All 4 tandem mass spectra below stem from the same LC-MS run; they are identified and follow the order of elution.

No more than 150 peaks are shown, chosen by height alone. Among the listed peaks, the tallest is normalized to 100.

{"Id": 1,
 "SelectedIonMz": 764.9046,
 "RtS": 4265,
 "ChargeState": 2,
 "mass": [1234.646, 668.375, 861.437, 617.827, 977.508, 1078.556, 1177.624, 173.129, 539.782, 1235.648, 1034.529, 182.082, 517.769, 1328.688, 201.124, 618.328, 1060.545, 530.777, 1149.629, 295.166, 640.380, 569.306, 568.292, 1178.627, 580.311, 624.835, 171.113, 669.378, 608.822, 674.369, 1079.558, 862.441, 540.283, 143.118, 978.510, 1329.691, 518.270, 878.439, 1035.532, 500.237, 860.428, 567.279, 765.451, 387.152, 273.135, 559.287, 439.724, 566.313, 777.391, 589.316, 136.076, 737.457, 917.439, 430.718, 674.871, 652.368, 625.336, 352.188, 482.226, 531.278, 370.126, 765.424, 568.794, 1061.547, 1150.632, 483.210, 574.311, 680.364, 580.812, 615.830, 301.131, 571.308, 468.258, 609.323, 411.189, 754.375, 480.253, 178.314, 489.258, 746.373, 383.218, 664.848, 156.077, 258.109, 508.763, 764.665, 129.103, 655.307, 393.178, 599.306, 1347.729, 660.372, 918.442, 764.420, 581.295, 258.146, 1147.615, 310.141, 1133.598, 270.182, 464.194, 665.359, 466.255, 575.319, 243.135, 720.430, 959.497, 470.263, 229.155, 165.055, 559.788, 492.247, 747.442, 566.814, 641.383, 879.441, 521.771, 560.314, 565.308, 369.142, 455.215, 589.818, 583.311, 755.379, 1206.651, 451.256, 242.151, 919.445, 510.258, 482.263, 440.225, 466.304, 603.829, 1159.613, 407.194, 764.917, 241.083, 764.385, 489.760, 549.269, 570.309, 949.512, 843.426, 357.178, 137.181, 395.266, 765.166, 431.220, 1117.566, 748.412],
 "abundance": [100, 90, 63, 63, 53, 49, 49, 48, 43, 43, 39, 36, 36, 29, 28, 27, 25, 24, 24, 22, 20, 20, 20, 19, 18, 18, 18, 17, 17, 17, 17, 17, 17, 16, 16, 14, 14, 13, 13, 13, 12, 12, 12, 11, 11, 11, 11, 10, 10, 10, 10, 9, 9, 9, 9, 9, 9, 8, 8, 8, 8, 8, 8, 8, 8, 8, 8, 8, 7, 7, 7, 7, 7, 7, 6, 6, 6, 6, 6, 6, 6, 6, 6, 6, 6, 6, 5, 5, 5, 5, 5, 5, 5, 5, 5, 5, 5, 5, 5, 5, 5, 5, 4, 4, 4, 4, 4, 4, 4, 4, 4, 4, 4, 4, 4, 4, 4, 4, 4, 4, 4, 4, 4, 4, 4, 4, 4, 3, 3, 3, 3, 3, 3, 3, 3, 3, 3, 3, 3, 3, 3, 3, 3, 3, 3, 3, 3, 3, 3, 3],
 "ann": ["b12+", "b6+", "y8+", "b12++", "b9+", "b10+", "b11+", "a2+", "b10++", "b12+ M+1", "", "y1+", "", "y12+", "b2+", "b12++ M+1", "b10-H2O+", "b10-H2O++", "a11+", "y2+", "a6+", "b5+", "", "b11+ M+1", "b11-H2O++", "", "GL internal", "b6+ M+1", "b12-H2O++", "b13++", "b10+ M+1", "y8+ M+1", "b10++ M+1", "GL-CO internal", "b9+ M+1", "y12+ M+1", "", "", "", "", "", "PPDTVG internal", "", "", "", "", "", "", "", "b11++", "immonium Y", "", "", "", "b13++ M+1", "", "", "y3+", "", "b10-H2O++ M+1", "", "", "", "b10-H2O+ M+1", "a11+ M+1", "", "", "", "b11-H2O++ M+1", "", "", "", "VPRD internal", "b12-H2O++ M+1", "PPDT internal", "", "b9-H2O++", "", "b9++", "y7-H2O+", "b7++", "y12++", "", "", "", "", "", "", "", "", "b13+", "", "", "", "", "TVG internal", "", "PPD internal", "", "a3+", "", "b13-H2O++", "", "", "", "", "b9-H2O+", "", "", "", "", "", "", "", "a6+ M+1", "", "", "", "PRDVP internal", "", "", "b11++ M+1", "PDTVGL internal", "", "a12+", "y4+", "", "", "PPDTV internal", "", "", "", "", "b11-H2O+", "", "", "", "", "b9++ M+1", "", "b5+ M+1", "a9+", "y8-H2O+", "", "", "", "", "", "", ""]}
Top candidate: TVPRDVPPDTVGLY [firm, 99%]
Theoretical neutral mass: 1527.7933 Da
Error: +0.9 ppm

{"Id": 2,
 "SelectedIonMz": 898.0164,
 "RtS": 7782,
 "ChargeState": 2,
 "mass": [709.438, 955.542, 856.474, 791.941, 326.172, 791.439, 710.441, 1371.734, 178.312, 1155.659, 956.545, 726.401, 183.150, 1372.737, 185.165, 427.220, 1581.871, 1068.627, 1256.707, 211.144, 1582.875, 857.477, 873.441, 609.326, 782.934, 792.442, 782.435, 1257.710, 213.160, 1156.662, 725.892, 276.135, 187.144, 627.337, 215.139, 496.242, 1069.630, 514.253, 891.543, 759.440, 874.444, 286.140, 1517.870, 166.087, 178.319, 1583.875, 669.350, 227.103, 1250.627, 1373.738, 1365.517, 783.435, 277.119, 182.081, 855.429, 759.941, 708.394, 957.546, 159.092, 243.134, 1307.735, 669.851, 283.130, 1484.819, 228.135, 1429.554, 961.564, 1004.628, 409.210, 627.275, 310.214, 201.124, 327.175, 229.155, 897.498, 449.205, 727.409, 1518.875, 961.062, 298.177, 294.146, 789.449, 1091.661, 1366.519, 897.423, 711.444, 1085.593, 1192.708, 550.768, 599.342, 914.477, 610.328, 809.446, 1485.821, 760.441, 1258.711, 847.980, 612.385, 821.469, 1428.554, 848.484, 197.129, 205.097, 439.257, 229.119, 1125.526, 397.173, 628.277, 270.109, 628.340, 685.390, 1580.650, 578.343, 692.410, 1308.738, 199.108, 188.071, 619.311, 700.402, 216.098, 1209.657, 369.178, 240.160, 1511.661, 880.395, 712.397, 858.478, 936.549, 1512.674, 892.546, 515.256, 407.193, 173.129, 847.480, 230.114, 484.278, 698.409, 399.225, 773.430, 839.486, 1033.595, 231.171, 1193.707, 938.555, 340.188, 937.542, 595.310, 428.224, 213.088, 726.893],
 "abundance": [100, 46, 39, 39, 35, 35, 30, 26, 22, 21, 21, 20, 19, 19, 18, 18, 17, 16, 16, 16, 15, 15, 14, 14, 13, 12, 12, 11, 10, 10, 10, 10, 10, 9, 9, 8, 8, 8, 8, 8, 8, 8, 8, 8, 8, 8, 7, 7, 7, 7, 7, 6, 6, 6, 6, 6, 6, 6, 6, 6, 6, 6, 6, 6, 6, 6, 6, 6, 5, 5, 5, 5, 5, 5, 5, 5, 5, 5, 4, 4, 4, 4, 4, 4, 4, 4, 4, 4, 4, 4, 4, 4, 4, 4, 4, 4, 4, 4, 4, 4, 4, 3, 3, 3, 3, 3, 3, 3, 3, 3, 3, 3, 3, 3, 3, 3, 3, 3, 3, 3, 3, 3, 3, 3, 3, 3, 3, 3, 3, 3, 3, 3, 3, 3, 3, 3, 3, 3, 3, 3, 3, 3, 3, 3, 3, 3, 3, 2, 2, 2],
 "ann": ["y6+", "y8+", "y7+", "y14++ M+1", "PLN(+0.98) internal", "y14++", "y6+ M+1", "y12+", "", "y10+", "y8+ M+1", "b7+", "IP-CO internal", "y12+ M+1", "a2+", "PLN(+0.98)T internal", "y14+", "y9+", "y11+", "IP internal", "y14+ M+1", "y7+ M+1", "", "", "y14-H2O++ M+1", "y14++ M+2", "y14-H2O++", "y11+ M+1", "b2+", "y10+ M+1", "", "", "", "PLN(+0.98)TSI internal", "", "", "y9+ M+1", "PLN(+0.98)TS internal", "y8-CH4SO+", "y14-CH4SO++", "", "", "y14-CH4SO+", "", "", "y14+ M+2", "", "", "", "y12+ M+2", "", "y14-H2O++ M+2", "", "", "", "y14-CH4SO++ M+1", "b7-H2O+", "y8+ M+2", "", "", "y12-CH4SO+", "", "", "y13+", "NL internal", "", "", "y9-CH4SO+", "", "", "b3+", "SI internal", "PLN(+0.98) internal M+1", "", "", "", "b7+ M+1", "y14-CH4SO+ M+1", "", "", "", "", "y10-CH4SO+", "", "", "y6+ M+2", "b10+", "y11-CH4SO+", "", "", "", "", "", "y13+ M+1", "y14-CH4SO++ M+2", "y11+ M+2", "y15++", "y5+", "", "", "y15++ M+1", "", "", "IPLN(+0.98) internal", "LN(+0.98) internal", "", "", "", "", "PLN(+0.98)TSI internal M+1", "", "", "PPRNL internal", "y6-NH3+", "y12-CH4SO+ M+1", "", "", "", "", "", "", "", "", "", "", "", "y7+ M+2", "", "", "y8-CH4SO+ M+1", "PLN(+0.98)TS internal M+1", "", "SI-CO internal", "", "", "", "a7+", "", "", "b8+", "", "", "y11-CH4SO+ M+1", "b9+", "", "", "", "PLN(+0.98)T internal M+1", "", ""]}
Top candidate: VIPLN(+0.98)TSIVM(+15.99)PPRNLL picked at isotope +1 [good, 90%]
Theoretical neutral mass: 1793.0121 Da

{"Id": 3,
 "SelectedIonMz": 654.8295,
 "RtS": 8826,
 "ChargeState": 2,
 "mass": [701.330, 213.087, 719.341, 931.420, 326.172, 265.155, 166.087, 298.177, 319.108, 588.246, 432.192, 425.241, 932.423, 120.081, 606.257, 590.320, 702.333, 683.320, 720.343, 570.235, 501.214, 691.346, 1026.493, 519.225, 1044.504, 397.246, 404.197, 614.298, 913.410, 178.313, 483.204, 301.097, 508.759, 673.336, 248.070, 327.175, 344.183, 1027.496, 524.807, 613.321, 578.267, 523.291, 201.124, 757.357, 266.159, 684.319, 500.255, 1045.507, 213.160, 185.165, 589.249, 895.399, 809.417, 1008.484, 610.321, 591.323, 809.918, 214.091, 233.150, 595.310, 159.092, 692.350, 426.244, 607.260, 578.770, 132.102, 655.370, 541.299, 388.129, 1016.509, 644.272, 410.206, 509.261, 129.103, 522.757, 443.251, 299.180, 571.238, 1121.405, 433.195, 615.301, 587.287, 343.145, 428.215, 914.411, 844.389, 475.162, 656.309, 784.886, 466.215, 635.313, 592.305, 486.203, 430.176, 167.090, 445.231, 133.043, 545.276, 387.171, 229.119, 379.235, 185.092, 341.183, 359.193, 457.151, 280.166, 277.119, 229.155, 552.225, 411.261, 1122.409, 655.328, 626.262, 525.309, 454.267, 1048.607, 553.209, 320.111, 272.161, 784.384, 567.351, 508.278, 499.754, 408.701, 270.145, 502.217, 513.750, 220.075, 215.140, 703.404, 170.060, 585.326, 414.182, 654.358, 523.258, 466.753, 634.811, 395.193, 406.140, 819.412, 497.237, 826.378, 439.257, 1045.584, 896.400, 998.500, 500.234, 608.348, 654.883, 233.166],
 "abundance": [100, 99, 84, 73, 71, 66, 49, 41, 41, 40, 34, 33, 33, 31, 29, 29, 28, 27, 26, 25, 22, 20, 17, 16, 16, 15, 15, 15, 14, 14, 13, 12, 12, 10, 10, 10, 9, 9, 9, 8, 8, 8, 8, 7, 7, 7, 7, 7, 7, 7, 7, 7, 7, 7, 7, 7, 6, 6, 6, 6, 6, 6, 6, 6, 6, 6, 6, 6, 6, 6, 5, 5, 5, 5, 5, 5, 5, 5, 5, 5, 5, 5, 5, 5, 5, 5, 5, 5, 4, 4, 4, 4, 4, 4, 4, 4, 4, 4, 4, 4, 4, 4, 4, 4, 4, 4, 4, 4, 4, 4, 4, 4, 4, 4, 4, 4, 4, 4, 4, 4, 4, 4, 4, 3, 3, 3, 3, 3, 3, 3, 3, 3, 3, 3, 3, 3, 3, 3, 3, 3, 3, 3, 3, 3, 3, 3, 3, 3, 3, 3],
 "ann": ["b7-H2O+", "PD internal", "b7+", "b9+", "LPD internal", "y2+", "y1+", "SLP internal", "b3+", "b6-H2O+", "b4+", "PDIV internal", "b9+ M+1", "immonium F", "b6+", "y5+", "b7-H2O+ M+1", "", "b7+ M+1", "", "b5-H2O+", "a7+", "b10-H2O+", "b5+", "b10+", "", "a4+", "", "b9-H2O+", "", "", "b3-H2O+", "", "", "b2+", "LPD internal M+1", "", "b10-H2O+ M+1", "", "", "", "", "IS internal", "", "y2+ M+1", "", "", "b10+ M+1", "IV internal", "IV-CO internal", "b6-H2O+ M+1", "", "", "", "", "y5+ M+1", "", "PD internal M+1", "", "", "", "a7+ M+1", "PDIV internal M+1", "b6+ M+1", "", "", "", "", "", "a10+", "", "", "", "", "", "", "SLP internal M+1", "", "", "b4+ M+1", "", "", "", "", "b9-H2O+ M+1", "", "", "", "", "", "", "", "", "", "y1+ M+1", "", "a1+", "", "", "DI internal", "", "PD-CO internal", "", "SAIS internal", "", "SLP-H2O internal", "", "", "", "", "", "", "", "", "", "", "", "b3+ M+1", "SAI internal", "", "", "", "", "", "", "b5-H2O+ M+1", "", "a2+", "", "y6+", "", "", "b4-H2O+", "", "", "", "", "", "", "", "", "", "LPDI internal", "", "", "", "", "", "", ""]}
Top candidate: C(+57.02)SAISSLPDIVF [firm, 99%]
Theoretical neutral mass: 1307.6431 Da
Error: +1.0 ppm

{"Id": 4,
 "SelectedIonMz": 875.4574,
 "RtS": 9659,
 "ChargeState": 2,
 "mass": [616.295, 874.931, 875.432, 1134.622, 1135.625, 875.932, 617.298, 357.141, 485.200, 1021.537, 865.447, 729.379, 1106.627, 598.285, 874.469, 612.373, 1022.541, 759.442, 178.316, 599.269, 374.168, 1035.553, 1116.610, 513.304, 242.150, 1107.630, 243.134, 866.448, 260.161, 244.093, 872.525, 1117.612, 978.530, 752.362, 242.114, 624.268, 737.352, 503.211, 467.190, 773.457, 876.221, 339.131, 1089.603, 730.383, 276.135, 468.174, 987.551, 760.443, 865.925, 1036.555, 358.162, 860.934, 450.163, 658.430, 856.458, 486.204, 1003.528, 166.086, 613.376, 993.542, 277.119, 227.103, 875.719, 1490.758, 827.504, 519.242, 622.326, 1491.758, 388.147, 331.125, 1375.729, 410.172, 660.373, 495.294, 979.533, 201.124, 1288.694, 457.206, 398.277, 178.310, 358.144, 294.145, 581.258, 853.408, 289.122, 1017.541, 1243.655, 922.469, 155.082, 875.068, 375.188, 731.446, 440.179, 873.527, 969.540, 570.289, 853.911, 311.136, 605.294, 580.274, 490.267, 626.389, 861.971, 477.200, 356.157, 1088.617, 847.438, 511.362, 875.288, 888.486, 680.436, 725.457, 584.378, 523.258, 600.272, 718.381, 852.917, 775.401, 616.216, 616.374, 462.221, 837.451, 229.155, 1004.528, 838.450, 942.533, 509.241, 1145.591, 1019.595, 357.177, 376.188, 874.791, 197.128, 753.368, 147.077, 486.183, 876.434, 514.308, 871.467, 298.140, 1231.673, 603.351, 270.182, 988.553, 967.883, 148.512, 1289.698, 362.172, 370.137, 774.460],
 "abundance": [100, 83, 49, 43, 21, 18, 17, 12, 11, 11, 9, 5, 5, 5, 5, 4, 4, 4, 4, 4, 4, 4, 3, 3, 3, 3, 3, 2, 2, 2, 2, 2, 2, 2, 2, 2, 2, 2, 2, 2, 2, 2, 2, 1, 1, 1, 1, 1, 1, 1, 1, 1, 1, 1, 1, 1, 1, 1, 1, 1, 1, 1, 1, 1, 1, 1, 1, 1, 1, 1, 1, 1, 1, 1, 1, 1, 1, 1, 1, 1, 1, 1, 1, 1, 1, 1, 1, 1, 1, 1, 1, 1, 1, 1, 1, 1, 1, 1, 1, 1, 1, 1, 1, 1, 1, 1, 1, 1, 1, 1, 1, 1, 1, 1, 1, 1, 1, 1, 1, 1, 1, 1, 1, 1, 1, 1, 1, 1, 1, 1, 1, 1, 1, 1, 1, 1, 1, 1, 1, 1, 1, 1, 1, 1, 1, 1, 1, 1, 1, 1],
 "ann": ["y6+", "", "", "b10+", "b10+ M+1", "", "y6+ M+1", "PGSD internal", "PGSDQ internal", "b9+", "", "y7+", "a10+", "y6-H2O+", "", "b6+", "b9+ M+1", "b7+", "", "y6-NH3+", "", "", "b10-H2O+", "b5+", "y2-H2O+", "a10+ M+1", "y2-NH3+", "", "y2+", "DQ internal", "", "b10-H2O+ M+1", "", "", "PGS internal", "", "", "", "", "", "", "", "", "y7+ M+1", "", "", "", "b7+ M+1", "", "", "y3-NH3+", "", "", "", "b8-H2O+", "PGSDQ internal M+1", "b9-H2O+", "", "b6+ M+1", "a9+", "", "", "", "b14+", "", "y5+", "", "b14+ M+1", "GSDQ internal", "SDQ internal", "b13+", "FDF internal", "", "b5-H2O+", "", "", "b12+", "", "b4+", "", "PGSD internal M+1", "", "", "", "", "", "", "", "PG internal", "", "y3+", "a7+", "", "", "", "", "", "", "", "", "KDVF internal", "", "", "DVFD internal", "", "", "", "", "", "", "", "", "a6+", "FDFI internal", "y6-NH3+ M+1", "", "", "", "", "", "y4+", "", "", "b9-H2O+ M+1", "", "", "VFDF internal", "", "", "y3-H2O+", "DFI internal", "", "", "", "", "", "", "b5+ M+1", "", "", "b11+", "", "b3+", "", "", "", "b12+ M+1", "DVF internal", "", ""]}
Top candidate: VGIKDVFDFIPGSDQL [good, 90%]
Theoretical neutral mass: 1748.8985 Da
Error: +1.0 ppm

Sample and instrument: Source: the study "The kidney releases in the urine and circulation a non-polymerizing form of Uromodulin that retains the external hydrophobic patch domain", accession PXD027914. Derived from Homo sapiens. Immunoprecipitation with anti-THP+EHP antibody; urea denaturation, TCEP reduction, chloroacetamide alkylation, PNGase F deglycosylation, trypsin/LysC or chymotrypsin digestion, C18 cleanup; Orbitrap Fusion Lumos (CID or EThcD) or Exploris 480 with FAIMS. Experimental condition: method: Orbitrap Fusion Lumos, chymotrypsin digest, EThcD. Proteins were digested with chymotrypsin. Fragment ions were generated by HCD.